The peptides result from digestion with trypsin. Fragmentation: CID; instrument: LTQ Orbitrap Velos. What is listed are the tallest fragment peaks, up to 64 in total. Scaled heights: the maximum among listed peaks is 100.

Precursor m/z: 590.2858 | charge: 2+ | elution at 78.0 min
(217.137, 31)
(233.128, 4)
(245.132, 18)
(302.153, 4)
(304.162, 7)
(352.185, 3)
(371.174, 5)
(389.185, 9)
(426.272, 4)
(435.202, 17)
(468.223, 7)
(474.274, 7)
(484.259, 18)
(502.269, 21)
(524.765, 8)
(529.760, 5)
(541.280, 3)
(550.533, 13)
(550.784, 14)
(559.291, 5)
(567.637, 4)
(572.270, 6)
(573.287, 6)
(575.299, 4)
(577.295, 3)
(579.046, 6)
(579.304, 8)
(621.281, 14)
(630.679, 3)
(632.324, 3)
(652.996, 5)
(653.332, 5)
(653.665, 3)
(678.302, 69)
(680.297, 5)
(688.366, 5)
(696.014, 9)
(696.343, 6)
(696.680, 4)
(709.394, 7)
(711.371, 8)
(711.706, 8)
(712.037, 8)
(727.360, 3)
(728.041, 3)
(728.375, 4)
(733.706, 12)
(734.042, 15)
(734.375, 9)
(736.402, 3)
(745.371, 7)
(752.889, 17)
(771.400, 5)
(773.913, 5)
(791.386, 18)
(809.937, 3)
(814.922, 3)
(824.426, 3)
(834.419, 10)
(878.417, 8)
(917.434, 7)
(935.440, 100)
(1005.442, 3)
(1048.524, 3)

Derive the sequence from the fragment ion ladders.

The precursor m/z of 590.2858 at charge 2+ translates to a neutral mass of 1178.557 Da.

y ladder, read from the C-terminal end, beginning with water plus a proton (19.018):
y2 304.162: +285.144 = a gap, perhaps E + R, or V + W
y3 435.202: +131.040 = M
y4 621.281: +186.079 = W
y5 678.302: +57.021 = G
y6 791.386: +113.084 = L/I
y7 878.417: +87.031 = S
y8 935.440: +57.023 = G
y9 1048.524: +113.084 = L/I
Last y -> MH+ (whole peptide): 131.04 = M

b ladder, starting at 1.007 for a proton, read from the N-terminus:
b2 245.132: +244.125 = a gap, perhaps F + P, or L/I + M
b3 302.153: +57.021 = G
b4 389.185: +87.032 = S
b5 502.269: +113.084 = L/I
b6 559.291: +57.022 = G
b7 745.371: +186.080 = W
MH+ minus water minus the last b ion: 416.18 = a gap (residues unknown)

Reading, N- to C-terminus: MLGSLGWM{285.144} (unresolved stretches are given as masses). L stands for leucine or isoleucine, which have the same mass.

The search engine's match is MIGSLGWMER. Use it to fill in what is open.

Gap 285.144 -> ER (285.144)
Whole peptide: calculated 1178.558 Da, measured 1178.557.

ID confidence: firm, 99%
Matched peaks:
y2	304.162
y3	435.202
y4	621.281
y5	678.302
y6	791.386
y7	878.417
y8	935.440
y8(2+)	468.223
y9	1048.524
y9(2+)	524.765
b2	245.132
b3	302.153
b4	389.185
b5	502.269
b6	559.291
b7	745.371
y8-H2O	917.434
b4-H2O	371.174
b5-H2O	484.259
b6-H2O	541.280
b7-H2O	727.360
a2	217.137
a5	474.274